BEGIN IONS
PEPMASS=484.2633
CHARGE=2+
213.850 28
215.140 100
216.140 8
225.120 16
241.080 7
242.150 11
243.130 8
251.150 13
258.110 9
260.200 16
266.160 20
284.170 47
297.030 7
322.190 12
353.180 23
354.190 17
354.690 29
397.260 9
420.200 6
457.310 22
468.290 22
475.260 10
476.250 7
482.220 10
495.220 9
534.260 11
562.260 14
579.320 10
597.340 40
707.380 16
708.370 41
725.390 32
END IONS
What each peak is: a2 = 215.14, y2 = 284.17, y6-NH3 = 708.37, y5 = 597.34, y6 = 725.39, y6-NH3^2+ = 354.69, b3-H2O = 353.18, y4 = 468.29, y2-H2O = 266.16, y6-H2O^2+ = 354.19, y6-H2O = 707.38, b2-H2O = 225.12, internal LH = 251.15, internal IQ = 242.15, parent-H2O^2+ = 475.26, y5-H2O = 579.32, b4-H2O = 482.22, y3 = 397.26, b2 = 243.13
Best candidate: EIQEALHK, high
Monoisotopic mass: 966.5134 Da; Mass error: -1.4 ppm; Matched intensity: 75%; Bond coverage: 5 of 7; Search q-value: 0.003; Measured neutral mass: 966.512 Da; Cleavage: one end was not made by the enzyme; Order taken from the database: E1-I2, H7-K8

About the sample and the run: Sampled organism(s): Rattus norvegicus. The protease here was trypsin. The instrument was Q Exactive HF-X.